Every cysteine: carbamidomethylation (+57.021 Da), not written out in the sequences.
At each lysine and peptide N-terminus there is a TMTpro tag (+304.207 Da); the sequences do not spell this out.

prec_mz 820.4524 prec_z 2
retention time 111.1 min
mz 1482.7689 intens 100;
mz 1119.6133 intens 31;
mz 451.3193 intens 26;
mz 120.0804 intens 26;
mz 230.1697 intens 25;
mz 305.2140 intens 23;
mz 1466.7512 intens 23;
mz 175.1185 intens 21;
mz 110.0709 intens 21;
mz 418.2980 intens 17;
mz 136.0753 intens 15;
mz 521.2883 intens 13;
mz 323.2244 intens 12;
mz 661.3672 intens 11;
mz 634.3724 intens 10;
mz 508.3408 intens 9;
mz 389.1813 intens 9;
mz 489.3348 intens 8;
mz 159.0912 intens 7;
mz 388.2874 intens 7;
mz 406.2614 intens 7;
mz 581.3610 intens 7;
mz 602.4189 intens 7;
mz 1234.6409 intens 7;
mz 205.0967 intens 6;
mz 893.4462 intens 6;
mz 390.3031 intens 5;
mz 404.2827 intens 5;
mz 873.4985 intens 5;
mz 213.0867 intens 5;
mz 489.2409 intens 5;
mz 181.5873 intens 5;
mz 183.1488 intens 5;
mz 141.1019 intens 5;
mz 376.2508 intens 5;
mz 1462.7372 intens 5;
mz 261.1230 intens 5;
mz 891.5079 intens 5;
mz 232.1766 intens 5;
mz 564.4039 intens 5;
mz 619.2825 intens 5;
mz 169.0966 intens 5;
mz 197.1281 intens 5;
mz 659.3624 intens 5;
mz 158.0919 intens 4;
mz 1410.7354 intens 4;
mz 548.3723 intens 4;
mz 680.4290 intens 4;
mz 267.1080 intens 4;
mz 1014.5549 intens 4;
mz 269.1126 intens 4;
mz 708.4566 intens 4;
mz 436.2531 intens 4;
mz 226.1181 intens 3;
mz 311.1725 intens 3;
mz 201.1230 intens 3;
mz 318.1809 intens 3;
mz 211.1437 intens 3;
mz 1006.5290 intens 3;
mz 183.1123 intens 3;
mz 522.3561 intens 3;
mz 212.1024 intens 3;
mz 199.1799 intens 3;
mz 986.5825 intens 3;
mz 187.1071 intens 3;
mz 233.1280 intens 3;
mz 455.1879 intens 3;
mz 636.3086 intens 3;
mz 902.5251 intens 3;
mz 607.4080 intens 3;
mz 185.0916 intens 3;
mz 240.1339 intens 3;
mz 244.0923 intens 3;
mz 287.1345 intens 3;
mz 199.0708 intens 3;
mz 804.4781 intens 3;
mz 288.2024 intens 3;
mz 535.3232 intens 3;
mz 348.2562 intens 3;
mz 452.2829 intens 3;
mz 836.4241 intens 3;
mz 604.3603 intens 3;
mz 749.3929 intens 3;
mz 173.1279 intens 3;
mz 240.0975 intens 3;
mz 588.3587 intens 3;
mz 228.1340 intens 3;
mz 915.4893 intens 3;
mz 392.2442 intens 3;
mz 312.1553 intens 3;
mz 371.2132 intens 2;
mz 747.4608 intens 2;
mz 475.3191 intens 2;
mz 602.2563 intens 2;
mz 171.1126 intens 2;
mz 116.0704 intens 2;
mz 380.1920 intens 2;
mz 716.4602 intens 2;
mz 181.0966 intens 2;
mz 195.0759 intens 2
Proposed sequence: TDLLGSIFGQER, probability 0.99
Modifications: only the fixed ones
Calculated mass: 1638.8902 Da
Error: +0.0 ppm
Matched intensity: 27%
Cleavages seen: 9 of 11
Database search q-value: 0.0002
From protein: Nesprin-3 (Syne3, Q4FZC9)
Protein's organism: Mus musculus
Precursor neutral mass: 1638.890 Da
Residues the ladder does not order: G9-E11
Annotated peaks:
| m/z | ion |
|---|---|
| 120.0804 | imm F |
| 158.0919 | y1-NH3+ |
| 175.1185 | y1+ |
| 287.1345 | y2-NH3+ |
| 305.2140 | whole tag |
| 318.1809 | int IFG |
| 406.2614 | b1+ |
| 489.2409 | y4+ |
| 521.2883 | b2+ |
| 619.2825 | y5-NH3+ |
| 634.3724 | b3+ |
| 636.3086 | y5+ |
| 747.4608 | b4+ |
| 749.3929 | y6+ |
| 804.4781 | b5+ |
| 836.4241 | y7+ |
| 873.4985 | b6-H2O+ |
| 891.5079 | b6+ |
| 893.4462 | y8+ |
| 986.5825 | b7-H2O+ |
| 1006.5290 | y9+ |
| 1119.6133 | y10+ |
| 1234.6409 | y11+ |

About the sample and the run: The material is from Mus musculus. The sample: material: chondrocytes; extract: total protein (unenriched); fraction: 03. The peptides come from proteins digested with trypsin. The mass spectrometer was Orbitrap Fusion Lumos.